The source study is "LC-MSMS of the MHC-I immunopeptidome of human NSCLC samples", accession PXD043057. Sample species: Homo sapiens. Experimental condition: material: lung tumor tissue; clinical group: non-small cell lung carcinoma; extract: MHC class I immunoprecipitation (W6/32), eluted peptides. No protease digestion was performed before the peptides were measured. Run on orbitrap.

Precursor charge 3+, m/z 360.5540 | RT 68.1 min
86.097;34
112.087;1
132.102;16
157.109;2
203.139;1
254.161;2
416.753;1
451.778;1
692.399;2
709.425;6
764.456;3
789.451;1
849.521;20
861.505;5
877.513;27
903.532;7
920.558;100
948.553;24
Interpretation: RPWLRPAAL, near certain
Formula: C51H82N16O10
Monoisotopic mass: 1078.6400 Da
Precursor error: +0.2 ppm
Bonds covered: 4 of 8
From protein: Progestin and adipoQ receptor family member 4 (PAQR4, Q8N4S7)
Measured neutral mass: 1078.640 Da
Order not shown by the fragments: R1-P2, W3-R5, P6-A7
Labelled peaks:
m/z 86.097: immonium L/I
m/z 112.087: immonium R-17
m/z 132.102: y1
m/z 203.139: y2
m/z 254.161: b2
m/z 692.399: b5-17
m/z 709.425: b5
m/z 789.451: b6-17
m/z 849.521: a7
m/z 877.513: b7
m/z 920.558: a8
m/z 948.553: b8